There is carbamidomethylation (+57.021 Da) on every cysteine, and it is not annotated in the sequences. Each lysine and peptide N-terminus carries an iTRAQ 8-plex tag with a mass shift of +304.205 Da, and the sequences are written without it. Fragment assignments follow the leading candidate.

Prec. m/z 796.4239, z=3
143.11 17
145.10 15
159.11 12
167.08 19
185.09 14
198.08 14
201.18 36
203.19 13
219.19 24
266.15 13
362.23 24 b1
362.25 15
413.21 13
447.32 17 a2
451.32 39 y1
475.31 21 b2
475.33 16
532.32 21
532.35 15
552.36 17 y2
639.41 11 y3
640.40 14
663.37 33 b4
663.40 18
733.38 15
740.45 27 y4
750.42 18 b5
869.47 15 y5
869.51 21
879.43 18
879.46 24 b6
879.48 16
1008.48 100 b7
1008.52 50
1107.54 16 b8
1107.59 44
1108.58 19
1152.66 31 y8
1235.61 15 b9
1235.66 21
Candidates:
  GLGMSEEVQPSVETSTK: 99%
Molecular formula: C87[13C]14H171N25[15N]2O36S
Observed mass: 2386.250 Da
Stretches of unproven order: G3-M4, P10-V12

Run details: The sample was sourced from Arachis hypogaea. Sample details: run type: fraction series; material: shell; extract: high-pH reversed-phase peptide fraction; itraq channels: mixed treatment conditions. Proteins were proteolysed with trypsin. Which instrument? TripleTOF 5600.